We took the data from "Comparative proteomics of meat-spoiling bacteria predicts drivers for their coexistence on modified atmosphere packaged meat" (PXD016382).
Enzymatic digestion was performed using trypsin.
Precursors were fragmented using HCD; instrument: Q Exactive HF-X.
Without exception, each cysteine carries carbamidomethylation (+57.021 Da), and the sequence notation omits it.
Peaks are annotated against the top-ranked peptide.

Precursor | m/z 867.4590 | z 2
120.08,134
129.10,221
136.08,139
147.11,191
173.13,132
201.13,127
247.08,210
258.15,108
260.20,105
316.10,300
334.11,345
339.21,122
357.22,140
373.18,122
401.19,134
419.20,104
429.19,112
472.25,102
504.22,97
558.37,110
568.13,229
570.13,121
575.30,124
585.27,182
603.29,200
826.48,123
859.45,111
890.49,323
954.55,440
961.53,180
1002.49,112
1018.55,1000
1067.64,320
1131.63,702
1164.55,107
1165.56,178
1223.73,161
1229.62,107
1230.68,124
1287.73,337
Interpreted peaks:
147.11  y1 +K
260.20  y2 +L
558.37  y6
890.49  y9 +GQM[+15.9949]
961.53  y10 +A
1018.55  y11 +G
1131.63  y12 +I
1287.73  y14 +GV
247.08  b2 +MD
334.11  b3 +S
504.22  b5 +IG
603.29  b6 +V
129.10  y1-H2O
826.48  y9-CH4SO
954.55  y11-CH4SO
1067.64  y12-CH4SO
1223.73  y14-CH4SO
316.10  b3-H2O
429.19  b4-H2O
575.30  a6
173.13  SI-CO internal
201.13  SI internal
258.15  SIG internal
357.22  SIGV internal
373.18  DSIG internal
First choice: MDSIGVIGAGQM[+15.9949]GGALLK, probability 99%
Formula: C73H128N20O24S2; Theoretical neutral mass: 1732.8852 Da; Mass error: +10.5 ppm; Source protein: Pyrroline-5-carboxylate reductase (proC, A0AAW9JUV1); Location: 7-24; Taxon: Carnobacterium maltaromaticum; Measured neutral mass: 1732.903 Da